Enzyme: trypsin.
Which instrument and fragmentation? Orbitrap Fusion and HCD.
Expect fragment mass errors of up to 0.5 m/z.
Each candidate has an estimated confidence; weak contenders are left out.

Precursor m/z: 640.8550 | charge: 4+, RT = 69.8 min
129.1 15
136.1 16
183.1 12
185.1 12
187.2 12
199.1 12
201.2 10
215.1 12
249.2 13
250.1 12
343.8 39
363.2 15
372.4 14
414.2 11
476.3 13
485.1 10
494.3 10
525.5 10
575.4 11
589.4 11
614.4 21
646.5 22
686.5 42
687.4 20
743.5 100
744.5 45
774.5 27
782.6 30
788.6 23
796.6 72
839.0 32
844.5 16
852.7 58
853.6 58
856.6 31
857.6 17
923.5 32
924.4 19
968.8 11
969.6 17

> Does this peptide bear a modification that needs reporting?
No modifications to list.

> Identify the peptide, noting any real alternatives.
1) IYHSHVDAPKDIASGLIGPLILCK | 99%

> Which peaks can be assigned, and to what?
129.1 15 y(1)-H2O
136.1 16 Y immonium
183.1 12 unassigned
185.1 12 unassigned
187.2 12 unassigned
199.1 12 unassigned
201.2 10 unassigned
215.1 12 unassigned
249.2 13 a(2)
250.1 12 y(2)
343.8 39 y(6)^2+
363.2 15 y(3)
372.4 14 y(7)^2+
414.2 11 b(3)
476.3 13 y(4)
485.1 10 unassigned
494.3 10 unassigned
525.5 10 unassigned
575.4 11 unassigned
589.4 11 y(5)
614.4 21 unassigned
646.5 22 unassigned
686.5 42 y(6)
687.4 20 y(6) isotope
743.5 100 y(7)
744.5 45 y(7) isotope
774.5 27 unassigned
782.6 30 unassigned
788.6 23 unassigned
796.6 72 b(15)^2+
839.0 32 unassigned
844.5 16 unassigned
852.7 58 b(16)^2+
853.6 58 unassigned
856.6 31 y(8)
857.6 17 y(8) isotope
923.5 32 b(8)
924.4 19 b(8) isotope
968.8 11 unassigned
969.6 17 y(9)

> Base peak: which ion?
Peak m/z 743.5 -> y(7): the last 7 residues (GPLILCK), charge 1+.

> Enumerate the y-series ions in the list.
y2, y3, y4, y5, y6, y7, y8 and y9.

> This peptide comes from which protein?
Ceruloplasmin (Cp, Q61147), residues 177 to 200.